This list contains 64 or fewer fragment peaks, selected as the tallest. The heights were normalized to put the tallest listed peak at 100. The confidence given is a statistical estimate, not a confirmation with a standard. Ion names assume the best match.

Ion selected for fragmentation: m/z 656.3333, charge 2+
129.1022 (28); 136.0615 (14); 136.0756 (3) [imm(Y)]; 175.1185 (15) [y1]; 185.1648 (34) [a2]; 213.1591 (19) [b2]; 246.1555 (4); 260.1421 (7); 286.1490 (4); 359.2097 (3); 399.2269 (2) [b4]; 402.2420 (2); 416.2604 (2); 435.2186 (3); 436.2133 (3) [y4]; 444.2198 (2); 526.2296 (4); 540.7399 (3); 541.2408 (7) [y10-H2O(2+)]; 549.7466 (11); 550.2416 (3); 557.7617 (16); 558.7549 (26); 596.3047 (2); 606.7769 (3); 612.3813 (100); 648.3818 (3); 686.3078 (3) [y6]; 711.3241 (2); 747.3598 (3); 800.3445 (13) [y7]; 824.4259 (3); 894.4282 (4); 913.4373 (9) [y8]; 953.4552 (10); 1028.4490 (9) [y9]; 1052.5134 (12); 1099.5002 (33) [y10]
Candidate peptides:
* LVADLNSYSSSR (prob. 99%)
Error: +4.1 ppm
Explained intensity: 35%
Bond coverage: 7 of 11
Species: Saccharomyces cerevisiae
Precursor neutral mass: 1310.652 Da
Order not fixed by the main ion series: L1-V2, S7-Y8

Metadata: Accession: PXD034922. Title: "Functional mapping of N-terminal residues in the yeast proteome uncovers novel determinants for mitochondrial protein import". The sample originates from Saccharomyces cerevisiae. Proteins were subjected to digestion with trypsin. The measurements used Q Exactive as the mass spectrometer and HCD for fragmentation.